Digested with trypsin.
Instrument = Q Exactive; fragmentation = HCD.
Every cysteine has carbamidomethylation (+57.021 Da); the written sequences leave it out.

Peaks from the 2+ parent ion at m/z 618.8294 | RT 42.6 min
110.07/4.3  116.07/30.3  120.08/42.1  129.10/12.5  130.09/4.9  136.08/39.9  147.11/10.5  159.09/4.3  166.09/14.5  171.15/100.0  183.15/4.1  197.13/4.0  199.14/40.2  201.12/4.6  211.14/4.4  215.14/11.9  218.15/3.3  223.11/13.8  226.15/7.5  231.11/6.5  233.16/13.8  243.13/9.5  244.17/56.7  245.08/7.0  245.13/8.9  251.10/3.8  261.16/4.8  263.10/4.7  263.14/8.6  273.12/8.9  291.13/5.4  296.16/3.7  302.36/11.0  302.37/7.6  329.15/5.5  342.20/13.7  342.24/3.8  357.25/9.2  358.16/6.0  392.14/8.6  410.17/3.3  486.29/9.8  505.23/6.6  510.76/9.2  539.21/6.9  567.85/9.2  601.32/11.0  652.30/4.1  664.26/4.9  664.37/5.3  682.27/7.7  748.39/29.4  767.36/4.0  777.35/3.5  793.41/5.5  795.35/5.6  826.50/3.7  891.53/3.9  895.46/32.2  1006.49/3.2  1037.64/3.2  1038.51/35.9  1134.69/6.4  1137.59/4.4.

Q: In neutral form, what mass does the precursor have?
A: By the relation M = (m/z − 1.00728) × 2, M is 1235.644 Da.

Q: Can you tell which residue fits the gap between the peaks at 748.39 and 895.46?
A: The peaks are 147.07 apart, matching phenylalanine (F) with residue mass 147.07.

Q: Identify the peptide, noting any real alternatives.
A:
1. VVE[+14.0157]FFDELPK (probable, 90%)

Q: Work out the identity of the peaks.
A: a2 at 171.15; y2 at 244.17; imm(F) at 120.08; b2 at 199.14; y8 at 1038.51; y7 at 895.46; y6 at 748.39; b3 at 342.20; y1-18 at 129.10; VE[+14.0157]-28 internal at 215.14; y5 at 601.32; y1 at 147.11; y4 at 486.29; VE[+14.0157] internal at 243.13; y3 at 357.25; y8-18(2+) at 510.76; E[+14.0157]F-18 internal at 273.12; E[+14.0157]F-28 internal at 263.14; FDE internal at 392.14; y2-18 at 226.15; DE internal at 245.08; FFDE internal at 539.21; FDEL internal at 505.23; DEL internal at 358.16; E[+14.0157]F internal at 291.13; y1-17 at 130.09; FD internal at 263.10; LP internal at 211.14; y9 at 1137.59; LP-28 internal at 183.15; FFD internal at 410.17

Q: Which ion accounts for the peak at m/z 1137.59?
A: The signal at m/z 1137.59 corresponds to y9, namely the last 9 residues (VEFFDELPK), charge 1+.

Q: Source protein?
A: Long-chain-fatty-acid--CoA ligase (JBK99_01930, A0AAN5Q1R4), residues 530 to 539; number of other genes with the same peptide: 4.

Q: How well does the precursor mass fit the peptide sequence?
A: We calculate m/z 618.8292, so the error is +0.4 ppm.